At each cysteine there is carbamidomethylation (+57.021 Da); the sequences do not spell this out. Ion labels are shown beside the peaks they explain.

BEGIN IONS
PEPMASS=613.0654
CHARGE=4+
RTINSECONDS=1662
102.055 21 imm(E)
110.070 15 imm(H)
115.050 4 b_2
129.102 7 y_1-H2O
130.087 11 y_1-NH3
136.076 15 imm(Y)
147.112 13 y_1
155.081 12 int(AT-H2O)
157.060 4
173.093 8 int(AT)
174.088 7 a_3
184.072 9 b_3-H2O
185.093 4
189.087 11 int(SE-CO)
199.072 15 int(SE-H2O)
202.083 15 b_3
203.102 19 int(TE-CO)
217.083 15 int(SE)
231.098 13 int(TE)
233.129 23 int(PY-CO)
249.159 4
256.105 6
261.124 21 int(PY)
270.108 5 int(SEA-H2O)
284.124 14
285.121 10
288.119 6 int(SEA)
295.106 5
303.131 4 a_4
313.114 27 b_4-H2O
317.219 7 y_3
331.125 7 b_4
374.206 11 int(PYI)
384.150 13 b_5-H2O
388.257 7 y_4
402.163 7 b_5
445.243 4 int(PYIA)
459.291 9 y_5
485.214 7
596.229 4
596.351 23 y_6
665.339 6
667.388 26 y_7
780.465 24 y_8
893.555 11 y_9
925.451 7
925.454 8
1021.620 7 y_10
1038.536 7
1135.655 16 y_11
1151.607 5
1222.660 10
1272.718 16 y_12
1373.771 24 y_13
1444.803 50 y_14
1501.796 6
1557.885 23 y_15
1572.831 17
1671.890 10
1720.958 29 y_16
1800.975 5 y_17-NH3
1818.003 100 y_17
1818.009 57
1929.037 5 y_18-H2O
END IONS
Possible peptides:
- GGSEATEPYIATHNQILAHAAAVK 99%
Modifications: none
Elemental formula: C107H169N31O35
Calculated mass: 2448.2397 Da
Precursor mass error: -3.0 ppm
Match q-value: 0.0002
Precursor neutral mass: 2448.232 Da

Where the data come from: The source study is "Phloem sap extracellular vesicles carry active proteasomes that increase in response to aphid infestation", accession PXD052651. Species: Cucumis melo var. momordica. Recorded for this sample: material: phloem sap extracellular vesicles. Proteins were subjected to digestion with trypsin. What were the spectra measured on? TripleTOF 5600.